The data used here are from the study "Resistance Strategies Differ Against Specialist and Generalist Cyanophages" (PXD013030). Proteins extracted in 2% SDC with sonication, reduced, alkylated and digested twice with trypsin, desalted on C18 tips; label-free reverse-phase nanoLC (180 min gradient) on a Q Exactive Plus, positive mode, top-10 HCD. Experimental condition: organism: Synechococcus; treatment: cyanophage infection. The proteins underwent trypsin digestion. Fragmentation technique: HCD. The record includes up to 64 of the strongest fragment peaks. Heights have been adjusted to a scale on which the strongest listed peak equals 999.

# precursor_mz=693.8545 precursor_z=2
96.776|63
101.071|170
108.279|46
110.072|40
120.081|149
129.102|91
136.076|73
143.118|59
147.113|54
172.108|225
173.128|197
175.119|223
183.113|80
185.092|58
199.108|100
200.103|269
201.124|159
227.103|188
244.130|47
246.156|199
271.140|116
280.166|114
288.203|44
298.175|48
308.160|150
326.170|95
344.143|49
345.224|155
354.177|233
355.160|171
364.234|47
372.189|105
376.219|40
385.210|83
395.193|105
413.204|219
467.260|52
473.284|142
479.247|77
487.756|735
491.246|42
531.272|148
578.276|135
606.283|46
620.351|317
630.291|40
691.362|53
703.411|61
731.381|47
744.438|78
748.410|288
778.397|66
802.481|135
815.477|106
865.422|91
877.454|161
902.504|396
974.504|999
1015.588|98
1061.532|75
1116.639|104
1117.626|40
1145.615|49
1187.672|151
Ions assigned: y1 175.119, y2 246.156, y3 345.224, y4 473.284, y5 620.351, y6 748.410, y7 877.454, y8 974.504, y8++ 487.756, y9 1061.532, y9++ 531.272, b3 326.170, b4 413.204, y6-NH3 731.381, y8-NH3++ 479.247, b3-H2O 308.160, b4-H2O 395.193, a2 185.092, a3 298.175, a4 385.210, int. LS-CO 173.128, int. LS-H2O 183.113, int. PE-CO 199.108, int. LS 201.124, int. PE 227.103, int. PEQ 355.160, int. PEQFQ 630.291, immonium Q 101.071, immonium F 120.081
Rank 1: [-17.0265]-QTLSPEQFQVAR
Confidence: firm, 99%
Bond coverage: 9 of 11 | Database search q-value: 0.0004 | Precursor neutral mass: 1385.694 Da
Likely also present: LLHPELVIDDASSLSDTQK (3+), giving y1 147.113, b3 364.234, y3 376.219, y4 491.246, y5 578.276, y6 691.362, b6 703.411, y7 778.397, b7 802.481, y8 865.422, b10 1145.615